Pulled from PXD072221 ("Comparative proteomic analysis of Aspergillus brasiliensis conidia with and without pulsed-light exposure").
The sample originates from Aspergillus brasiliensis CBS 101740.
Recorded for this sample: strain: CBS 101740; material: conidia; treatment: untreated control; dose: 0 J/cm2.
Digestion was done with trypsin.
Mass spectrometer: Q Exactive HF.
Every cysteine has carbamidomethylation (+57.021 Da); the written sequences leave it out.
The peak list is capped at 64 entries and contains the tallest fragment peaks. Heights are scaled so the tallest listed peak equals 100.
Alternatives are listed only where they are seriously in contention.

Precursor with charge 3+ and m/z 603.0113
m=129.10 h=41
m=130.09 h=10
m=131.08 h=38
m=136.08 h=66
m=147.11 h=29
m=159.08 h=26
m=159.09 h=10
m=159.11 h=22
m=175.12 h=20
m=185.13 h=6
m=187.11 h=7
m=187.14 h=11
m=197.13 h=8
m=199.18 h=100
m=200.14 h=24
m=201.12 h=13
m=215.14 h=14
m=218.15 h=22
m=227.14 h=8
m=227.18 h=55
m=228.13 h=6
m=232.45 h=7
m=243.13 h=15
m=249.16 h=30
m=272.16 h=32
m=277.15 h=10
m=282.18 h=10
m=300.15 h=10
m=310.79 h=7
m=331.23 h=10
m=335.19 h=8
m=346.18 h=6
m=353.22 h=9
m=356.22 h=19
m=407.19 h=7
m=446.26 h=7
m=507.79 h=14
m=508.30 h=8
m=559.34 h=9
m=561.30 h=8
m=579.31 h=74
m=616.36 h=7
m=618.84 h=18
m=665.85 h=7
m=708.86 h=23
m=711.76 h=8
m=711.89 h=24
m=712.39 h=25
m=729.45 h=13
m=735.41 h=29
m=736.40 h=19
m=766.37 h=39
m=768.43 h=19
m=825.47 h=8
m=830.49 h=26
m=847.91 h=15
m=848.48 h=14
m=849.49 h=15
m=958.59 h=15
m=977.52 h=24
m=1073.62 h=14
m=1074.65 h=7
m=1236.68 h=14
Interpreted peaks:
129.10,y(1)-H2O
130.09,y(1)-NH3
131.08,a(2)
136.08,Imm-Y
147.11,y(1)
159.08,b(2)
200.14,y(2)-H2O
201.12,y(2)-NH3
218.15,y(2)
272.16,b(3)
300.15,int(DLA)
331.23,y(3)
356.22,y(7)-H2O^2
407.19,int(YDK)
446.26,y(4)
559.34,y(5)
618.84,y(11)^2
711.89,y(13)^2
712.39,y(13)^2 M+1
729.45,y(7)
768.43,y(14)^2
830.49,y(8)
958.59,y(9)
977.52,b(9)
1073.62,y(10)
1236.68,y(11)
Proposed sequence: SAILSVYDKTGLLDLAK, probability 99%
Chemical formula: C82H139N19O26
Explained intensity: 45%
Bond coverage: 13 of 16
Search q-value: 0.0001
Protein match: MGS-like domain-containing protein (ASPBRDRAFT_44222, A0A1L9UI06)
Residues: 6-22
Neutral mass: 1806.012 Da
Order taken from the database: S1-A2, S5-V6, G11-L12